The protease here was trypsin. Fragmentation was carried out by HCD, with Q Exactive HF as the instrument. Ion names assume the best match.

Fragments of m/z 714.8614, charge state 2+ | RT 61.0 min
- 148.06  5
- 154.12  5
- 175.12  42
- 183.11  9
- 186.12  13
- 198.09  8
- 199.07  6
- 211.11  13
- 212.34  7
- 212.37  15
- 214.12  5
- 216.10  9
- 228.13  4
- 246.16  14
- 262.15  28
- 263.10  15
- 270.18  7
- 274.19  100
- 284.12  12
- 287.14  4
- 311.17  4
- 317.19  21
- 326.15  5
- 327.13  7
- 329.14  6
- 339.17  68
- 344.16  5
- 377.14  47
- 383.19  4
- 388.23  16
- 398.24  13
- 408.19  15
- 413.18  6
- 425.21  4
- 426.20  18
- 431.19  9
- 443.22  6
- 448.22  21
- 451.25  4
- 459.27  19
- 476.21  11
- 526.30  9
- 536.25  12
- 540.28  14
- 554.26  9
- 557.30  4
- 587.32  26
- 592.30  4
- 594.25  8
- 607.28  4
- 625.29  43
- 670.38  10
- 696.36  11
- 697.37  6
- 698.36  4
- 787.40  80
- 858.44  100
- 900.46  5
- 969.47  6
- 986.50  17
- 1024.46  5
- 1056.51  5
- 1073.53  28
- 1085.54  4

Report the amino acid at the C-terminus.
Arginine, i.e. R.

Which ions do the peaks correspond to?
175.12: y1+ +R
246.16: y2+ +A
317.19: y3+ +A
388.23: y4+ +A
459.27: y5+ +A
587.32: y6+ +Q
787.40: y8+ +AE
858.44: y9+ +A
986.50: y10+ +Q
1073.53: y11+ +S
228.13: b2+ +QV
443.22: b4+ +QS
698.36: y7-H2O+
969.47: y10-NH3+
1056.51: y11-NH3+
592.30: y12-H2O++
211.11: b2-NH3+
339.17: b3-NH3+
425.21: b4-H2O+
426.20: b4-NH3+
554.26: b5-NH3+
625.29: b6-NH3+
1024.46: b10-NH3+
198.09: internal-QS-H2O
214.12: internal-AAA
216.10: internal-QS
287.14: internal-SQA
326.15: internal-QSQ-H2O
329.14: internal-AEQ
344.16: internal-QSQ

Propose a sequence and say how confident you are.
QVQSQAAEQAAAAR
Certainty: 0.99